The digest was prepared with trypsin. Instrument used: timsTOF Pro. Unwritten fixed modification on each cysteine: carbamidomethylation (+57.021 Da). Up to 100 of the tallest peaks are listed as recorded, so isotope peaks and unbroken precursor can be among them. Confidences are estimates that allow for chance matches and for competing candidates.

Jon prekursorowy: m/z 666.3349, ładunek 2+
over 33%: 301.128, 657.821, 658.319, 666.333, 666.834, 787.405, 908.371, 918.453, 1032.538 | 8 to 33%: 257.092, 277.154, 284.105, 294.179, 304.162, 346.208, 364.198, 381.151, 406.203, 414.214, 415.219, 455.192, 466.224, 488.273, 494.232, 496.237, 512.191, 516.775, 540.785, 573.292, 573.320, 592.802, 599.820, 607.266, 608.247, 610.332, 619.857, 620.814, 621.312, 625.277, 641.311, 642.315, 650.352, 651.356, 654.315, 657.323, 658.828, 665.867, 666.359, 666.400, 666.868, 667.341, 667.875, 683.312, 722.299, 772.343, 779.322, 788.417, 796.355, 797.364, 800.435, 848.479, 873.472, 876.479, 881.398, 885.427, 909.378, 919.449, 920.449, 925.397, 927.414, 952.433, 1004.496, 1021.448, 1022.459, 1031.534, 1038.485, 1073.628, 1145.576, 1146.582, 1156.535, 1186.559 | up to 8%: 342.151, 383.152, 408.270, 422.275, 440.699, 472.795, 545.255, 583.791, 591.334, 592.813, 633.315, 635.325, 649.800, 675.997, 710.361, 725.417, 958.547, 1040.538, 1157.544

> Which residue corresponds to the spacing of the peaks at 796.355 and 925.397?
The two peaks differ by 129.042; this matches glutamate (E), residue mass 129.043.

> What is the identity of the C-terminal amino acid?
K (lysine).

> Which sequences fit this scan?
{"WNLMHNELFK": 0.99}

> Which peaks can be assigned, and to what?
277.15 (y2-NH3) | 284.11 (b2-NH3) | 294.18 (y2) | 301.13 (b2) | 381.15 (internal HNE) | 383.15 (internal MHN) | 414.21 (b3) | 415.22 (b3 13C) | 494.23 (internal HNEL) | 496.24 (internal NLMH) | 512.19 (internal MHNE) | 545.26 (b4) | 573.29 (y9++) | 633.32 (y5-NH3) | 650.35 (y5) | 651.36 (y5 13C) | 657.32 (prec-H2O++) | 657.82 (prec-NH3++) | 658.32 (prec-NH3++ 13C) | 666.33 (prec++) | 666.83 (prec++ 13C) | 667.34 (prec++ 13C2) | 779.32 (b6-NH3) | 787.41 (y6) | 796.36 (b6) | 797.36 (b6 13C) | 908.37 (b7-NH3) | 909.38 (b7-NH3 13C) | 918.45 (y7) | 919.45 (y7 13C) | 920.45 (y7 13C2) | 925.40 (b7) | 1021.45 (b8-NH3) | 1022.46 (b8-NH3 13C) | 1031.53 (y8) | 1038.49 (b8) | 1145.58 (y9)

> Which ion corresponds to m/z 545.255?
Ion: b4. m/z: 545.255. Corresponds to the first 4 residues (WNLM), charge 1+.

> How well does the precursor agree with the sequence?
Using the theoretical m/z of 666.3319, one obtains an error of +4.5 ppm.

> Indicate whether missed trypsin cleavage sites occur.
There are none.

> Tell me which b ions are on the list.
b2, b3, b4, b6, b7 and b8.